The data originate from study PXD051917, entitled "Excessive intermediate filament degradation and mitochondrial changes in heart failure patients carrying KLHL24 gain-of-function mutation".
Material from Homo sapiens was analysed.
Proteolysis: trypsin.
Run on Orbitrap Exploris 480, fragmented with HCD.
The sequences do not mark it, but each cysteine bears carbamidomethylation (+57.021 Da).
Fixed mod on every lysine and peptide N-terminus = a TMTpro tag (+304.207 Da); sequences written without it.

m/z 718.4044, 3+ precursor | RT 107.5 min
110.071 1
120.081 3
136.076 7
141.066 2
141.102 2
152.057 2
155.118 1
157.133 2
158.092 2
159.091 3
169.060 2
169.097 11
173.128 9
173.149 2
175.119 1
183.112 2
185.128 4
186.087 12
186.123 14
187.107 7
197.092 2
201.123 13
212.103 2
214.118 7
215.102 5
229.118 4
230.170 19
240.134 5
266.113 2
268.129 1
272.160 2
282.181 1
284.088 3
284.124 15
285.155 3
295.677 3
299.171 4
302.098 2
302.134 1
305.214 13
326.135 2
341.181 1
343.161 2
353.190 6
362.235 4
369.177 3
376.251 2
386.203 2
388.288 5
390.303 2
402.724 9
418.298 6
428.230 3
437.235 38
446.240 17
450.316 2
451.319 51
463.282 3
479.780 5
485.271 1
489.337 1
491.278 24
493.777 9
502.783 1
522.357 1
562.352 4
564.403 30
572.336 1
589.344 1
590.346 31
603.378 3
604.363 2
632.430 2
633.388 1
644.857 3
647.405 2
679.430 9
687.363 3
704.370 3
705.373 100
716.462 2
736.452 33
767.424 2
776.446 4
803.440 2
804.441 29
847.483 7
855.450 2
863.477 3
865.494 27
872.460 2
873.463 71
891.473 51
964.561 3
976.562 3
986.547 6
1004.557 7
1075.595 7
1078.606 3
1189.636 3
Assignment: GEVDVSLANVEGDLK, very strong
Chemical formula: C81[13C]14H159N19[15N]4O32
Mass error: +1.9 ppm
Matched intensity: 76%
Backbone bonds with an ion: 14 of 14
Neutral mass: 2152.191 Da
Marked peaks: int LA-CO at 157.133 | int AN-CO at 158.092 | int VS-H2O at 169.097 | int SL-CO at 173.128 | int SL-H2O at 183.112 | int LA at 185.128 | int AN at 186.087 | int NV-CO at 186.123 | int VS at 187.107 | int SL at 201.123 | int NV at 214.118 | int VD at 215.102 | int EV at 229.118 | int SLA at 272.160 | int EGD-H2O at 284.088 | int DVS-H2O at 284.124 | int ANV at 285.155 | int LAN at 299.171 | int EGD at 302.098 | int DVS at 302.134 | tag ion at 305.214 | int NVE at 343.161 | b_1 at 362.235 | int SLAN at 386.203 | y_1 at 451.319 | a_2 at 463.282 | b_2 at 491.278 | a_3 at 562.352 | y_2 at 564.403 | b_3-H2O at 572.336 | b_3 at 590.346 | y_3 at 679.430 | b_4-H2O at 687.363 | b_4 at 705.373 | y_4 at 736.452 | a_5 at 776.446 | b_5 at 804.441 | y_5-H2O at 847.483 | a_6 at 863.477 | y_5 at 865.494 | b_6-H2O at 873.463 | b_6 at 891.473 | y_6 at 964.561 | a_7 at 976.562 | b_7-H2O at 986.547 | b_7 at 1004.557 | b_8 at 1075.595 | y_7 at 1078.606 | b_9 at 1189.636